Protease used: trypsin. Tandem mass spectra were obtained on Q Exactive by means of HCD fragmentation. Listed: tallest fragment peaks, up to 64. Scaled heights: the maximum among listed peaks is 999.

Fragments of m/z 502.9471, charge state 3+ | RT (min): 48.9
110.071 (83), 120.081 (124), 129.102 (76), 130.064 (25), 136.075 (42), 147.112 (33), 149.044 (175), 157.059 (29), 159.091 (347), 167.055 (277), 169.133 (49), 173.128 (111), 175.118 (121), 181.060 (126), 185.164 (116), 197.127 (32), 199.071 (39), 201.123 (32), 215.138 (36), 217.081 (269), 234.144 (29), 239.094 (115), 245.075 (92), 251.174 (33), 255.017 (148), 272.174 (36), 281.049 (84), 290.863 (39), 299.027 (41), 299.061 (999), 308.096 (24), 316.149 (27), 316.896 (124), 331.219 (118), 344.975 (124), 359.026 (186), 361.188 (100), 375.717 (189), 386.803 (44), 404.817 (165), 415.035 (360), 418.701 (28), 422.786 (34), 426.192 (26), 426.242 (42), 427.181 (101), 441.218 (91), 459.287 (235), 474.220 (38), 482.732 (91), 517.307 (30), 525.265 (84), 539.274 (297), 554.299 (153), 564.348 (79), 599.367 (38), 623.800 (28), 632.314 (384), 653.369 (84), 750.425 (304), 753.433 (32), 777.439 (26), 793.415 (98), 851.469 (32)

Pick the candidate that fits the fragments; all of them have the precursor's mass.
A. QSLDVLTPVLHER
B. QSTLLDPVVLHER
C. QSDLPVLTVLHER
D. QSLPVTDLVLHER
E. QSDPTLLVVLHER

Option A: QSLDVLTPVLHER. b and y ion matches: 8 for A, 4 for B, 4 for C, 5 for D and 4 for E.

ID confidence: very strong, 99%
Interpreted peaks:
110.07	imm(H)
175.12	y1+
199.07	b2-NH3+
375.72	y6++
426.19	b4-H2O+
426.24	y7++
427.18	b4-NH3+
441.22	y3+
525.27	b5-H2O+
554.30	y4+
653.37	y5+
750.43	y6+
851.47	y7+